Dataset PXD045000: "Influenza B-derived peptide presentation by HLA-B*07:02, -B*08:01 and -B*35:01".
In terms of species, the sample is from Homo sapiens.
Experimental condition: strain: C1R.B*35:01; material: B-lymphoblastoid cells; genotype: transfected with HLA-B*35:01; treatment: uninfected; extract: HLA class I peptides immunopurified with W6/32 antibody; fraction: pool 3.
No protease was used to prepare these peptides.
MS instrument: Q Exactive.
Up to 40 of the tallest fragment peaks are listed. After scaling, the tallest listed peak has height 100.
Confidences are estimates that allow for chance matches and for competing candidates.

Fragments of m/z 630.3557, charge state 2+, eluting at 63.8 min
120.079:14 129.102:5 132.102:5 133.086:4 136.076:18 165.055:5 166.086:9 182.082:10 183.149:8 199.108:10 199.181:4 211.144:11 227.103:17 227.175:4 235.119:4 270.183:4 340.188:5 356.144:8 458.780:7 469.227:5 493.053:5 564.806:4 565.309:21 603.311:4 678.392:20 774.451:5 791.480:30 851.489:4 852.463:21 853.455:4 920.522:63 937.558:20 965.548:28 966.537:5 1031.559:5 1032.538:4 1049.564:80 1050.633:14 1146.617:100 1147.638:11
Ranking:
  LPEELLRNLY, probability 99%
Chemical formula: C58H94N14O17
Calculated mass: 1258.6921 Da
Error: +3.7 ppm
Measured neutral mass: 1258.697 Da
Fragment assignments: 1146.617: y9+, 1049.564: y8+, 920.522: y7+, 791.480: y6+, 965.548: b8+, 565.309: y4+, 678.392: y5+, 136.076: Imm-Y, 227.103: internal PE, 211.144: b2+, 182.082: y1+, 199.108: internal PE-CO, 183.149: a2+, 356.144: internal PEE, 469.227: b4+, 340.188: b3+, 1031.559: y8-H2O+, 774.451: y6-NH3+, 564.806: y9-H2O++, 199.181: internal LL-CO, 1032.538: y8-NH3+, 851.489: b7+, 227.175: internal LL